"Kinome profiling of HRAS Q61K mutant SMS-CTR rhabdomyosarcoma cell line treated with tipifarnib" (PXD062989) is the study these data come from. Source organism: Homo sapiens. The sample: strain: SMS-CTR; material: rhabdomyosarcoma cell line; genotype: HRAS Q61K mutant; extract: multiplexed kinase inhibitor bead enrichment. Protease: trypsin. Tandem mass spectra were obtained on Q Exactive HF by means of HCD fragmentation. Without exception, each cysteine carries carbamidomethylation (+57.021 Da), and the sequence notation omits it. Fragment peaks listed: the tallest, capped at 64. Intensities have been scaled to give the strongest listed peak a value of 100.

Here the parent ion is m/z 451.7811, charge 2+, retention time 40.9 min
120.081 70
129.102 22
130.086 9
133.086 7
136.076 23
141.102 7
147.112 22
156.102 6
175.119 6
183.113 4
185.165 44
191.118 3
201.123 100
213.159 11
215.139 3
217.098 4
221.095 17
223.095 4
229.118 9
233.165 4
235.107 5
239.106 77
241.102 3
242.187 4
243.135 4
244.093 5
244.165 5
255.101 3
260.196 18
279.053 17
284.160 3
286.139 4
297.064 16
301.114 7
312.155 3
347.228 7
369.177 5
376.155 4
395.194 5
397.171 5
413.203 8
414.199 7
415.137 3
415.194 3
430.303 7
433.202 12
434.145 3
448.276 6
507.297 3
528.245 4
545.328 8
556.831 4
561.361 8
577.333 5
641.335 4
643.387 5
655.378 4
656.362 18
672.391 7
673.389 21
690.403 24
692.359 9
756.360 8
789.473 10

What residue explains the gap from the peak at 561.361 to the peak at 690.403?
Gap 129.042: glutamate (E), residue mass 129.043.

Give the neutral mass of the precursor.
(m/z − 1.00728) × 2 = 901.548 Da.

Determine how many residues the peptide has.
Its length is 8 residues.

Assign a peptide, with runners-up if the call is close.
LVELTSLK [very strong]

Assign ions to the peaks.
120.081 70 n/a
129.102 22 y_1-18
130.086 9 y_1-17
133.086 7 n/a
136.076 23 n/a
141.102 7 n/a
147.112 22 y_1
156.102 6 n/a
175.119 6 n/a
183.113 4 n/a
185.165 44 a_2
191.118 3 n/a
201.123 100 n/a
213.159 11 b_2
215.139 3 n/a
217.098 4 n/a
221.095 17 n/a
223.095 4 n/a
229.118 9 n/a
233.165 4 n/a
235.107 5 n/a
239.106 77 n/a
241.102 3 n/a
242.187 4 y_2-18
243.135 4 n/a
244.093 5 n/a
244.165 5 n/a
255.101 3 n/a
260.196 18 y_2
279.053 17 n/a
284.160 3 n/a
286.139 4 n/a
297.064 16 n/a
301.114 7 n/a
312.155 3 n/a
347.228 7 y_3
369.177 5 n/a
376.155 4 n/a
395.194 5 n/a
397.171 5 n/a
413.203 8 n/a
414.199 7 n/a
415.137 3 n/a
415.194 3 n/a
430.303 7 n/a
433.202 12 n/a
434.145 3 n/a
448.276 6 y_4
507.297 3 n/a
528.245 4 n/a
545.328 8 n/a
556.831 4 n/a
561.361 8 y_5
577.333 5 n/a
641.335 4 n/a
643.387 5 n/a
655.378 4 n/a
656.362 18 n/a
672.391 7 y_6-18
673.389 21 n/a
690.403 24 y_6
692.359 9 n/a
756.360 8 n/a
789.473 10 y_7

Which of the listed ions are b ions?
b2.

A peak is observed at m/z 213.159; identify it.
The ion observed at m/z 213.159 is b_2. It represents the first 2 residues (LV), charge 1+.

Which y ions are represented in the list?
y1, y2, y3, y4, y5, y6 and y7.